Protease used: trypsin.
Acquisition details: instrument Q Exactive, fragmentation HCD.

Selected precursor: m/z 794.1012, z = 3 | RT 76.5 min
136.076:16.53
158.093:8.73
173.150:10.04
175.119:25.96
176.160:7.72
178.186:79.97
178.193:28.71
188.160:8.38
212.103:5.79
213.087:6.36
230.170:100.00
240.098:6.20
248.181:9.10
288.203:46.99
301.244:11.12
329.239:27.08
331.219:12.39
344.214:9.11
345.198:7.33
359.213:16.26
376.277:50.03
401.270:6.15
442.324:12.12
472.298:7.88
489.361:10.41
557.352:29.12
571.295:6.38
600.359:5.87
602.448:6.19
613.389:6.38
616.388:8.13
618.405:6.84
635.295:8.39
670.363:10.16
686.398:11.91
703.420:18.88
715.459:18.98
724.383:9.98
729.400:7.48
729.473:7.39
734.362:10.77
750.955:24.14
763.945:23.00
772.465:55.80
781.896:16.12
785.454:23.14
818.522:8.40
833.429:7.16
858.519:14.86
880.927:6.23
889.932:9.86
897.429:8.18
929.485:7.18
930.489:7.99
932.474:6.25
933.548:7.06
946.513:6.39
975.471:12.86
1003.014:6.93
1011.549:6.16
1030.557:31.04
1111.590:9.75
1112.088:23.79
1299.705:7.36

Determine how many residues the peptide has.
14 residues in total.

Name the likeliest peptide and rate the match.
(+229.16)-ELQEMDK(+229.16)DDESLIK(+229.16) (99%)

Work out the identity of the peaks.
y1 +K(+229.16) = 376.28, y2 +I = 489.36, y3 +L = 602.45, y5 +ES = 818.52, y6 +D = 933.55, y8++ +K(+229.16)D = 703.42, y13++ = 1011.55, b1 +(+229.16)-E = 359.21, b2 +L = 472.30, b3 +Q = 600.36, b4 +E = 729.40, b6 +MD = 975.47, b8++ +K(+229.16)D = 724.38, b9++ +D = 781.90, b11++ +ES = 889.93, b13++ +LI = 1003.01, y7-H2O = 1030.56, b11-H2O++ = 880.93, a1 = 331.22, whole tag = 230.17
Probably mixed in: (+229.16)-M(+15.99)EEVYLPDNINEGQVQVR [z=3] - y1 = 175.12, b3 = 635.30, y6 = 686.40, b4 = 734.36, b5 = 897.43, y8 = 929.49